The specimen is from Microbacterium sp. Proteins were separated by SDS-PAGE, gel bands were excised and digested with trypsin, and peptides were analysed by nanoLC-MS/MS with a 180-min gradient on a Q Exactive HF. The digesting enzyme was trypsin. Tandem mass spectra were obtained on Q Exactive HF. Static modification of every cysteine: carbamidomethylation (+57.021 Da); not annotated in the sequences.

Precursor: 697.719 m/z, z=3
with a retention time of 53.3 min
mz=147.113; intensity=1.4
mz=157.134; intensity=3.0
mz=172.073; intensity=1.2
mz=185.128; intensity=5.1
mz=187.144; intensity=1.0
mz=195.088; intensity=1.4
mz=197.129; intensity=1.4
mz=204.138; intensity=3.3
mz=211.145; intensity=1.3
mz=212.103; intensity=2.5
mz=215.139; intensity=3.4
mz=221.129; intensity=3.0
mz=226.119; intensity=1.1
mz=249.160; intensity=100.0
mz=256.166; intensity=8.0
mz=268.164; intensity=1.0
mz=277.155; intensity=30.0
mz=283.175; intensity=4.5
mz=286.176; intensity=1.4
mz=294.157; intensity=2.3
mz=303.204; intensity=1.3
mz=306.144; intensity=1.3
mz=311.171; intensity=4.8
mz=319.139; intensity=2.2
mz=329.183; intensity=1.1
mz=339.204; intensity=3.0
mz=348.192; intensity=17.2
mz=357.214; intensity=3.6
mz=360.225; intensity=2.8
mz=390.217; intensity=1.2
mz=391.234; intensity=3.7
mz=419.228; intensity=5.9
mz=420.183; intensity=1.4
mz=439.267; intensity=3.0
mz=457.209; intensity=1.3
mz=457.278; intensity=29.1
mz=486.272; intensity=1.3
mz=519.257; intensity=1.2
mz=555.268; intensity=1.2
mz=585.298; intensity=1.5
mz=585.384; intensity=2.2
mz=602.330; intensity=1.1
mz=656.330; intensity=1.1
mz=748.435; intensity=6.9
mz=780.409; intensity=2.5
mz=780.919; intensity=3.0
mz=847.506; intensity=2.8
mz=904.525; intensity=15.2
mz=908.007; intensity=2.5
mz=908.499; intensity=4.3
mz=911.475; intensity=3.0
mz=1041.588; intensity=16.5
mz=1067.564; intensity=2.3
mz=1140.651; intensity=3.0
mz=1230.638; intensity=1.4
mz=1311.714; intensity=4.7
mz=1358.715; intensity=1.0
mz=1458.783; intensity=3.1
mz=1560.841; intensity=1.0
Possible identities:
  YIAALTFGNVHGVYKPGGVK - secure
Modified residues: none | Elemental formula: C99H151N25O25 | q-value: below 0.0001 | Observed mass: 2090.135 Da
Assignments: 147.113 -> y(1) +K, 303.204 -> y(3) +GV, 360.225 -> y(4) +G, 457.278 -> y(5) +P, 748.435 -> y(7) +YK, 847.506 -> y(8) +V, 904.525 -> y(9) +G, 1041.588 -> y(10) +H, 1140.651 -> y(11) +V, 1311.714 -> y(13) +GN, 1458.783 -> y(14) +F, 908.007 -> y(18)^2, 277.155 -> b(2) +YI, 348.192 -> b(3) +A, 419.228 -> b(4) +A, 286.176 -> y(3)-NH3, 249.160 -> a(2), 391.234 -> a(4), 157.134 -> internal IA-CO, 172.073 -> internal GN, 185.128 -> internal IA, 187.144 -> internal LT-CO, 195.088 -> internal HG, 197.129 -> internal LT-H2O, 212.103 -> internal PGG, 215.139 -> internal LT, 256.166 -> internal IAA, 283.175 -> internal KPG, 294.157 -> internal VHG, 306.144 -> internal TFG, 311.171 -> internal PGGV, 319.139 -> internal FGN, 357.214 -> internal AALT